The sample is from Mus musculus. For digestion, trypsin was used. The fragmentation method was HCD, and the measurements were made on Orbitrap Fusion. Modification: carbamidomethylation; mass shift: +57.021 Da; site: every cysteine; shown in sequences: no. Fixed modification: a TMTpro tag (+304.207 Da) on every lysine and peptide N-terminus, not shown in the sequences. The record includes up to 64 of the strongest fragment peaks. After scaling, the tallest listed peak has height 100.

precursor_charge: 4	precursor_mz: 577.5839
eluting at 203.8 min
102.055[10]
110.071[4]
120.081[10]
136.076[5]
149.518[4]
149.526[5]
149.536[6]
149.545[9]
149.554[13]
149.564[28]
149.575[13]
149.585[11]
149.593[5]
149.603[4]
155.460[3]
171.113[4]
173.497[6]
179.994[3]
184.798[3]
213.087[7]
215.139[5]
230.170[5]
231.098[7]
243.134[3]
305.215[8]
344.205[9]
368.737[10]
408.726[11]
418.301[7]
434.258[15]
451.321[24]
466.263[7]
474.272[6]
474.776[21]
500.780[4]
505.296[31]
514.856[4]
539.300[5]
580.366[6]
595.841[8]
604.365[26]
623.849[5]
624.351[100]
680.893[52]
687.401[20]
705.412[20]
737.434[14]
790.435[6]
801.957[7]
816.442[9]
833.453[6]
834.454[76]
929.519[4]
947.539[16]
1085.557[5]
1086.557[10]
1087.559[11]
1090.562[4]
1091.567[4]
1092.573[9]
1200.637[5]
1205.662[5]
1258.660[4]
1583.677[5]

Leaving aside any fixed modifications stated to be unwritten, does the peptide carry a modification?
No, none.

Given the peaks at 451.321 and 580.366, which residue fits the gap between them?
With a residue mass of 129.043, glutamate (E) matches the gap of 129.045.

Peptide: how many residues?
15 residues in total.

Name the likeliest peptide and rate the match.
{"EAVTEILGIEPDREK": "firm, 99%"}

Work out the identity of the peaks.
102.055 E immonium; 171.113 internal-AV; 213.087 internal-PD; 215.139 internal-EI-28; 231.098 internal-TE; 243.134 internal-EI; 305.215 intact tag; 368.737 y3^2; 434.258 b1; 451.321 y1; 466.263 y5-17^2; 474.776 y5^2; 505.296 b2; 539.300 y6^2; 580.366 y2; 595.841 y7^2; 604.365 b3; 624.351 y8^2; 680.893 y9^2; 687.401 b4-18; 705.412 b4; 737.434 y10^2; 801.957 y11^2; 816.442 b5-18; 834.454 b5; 947.539 b6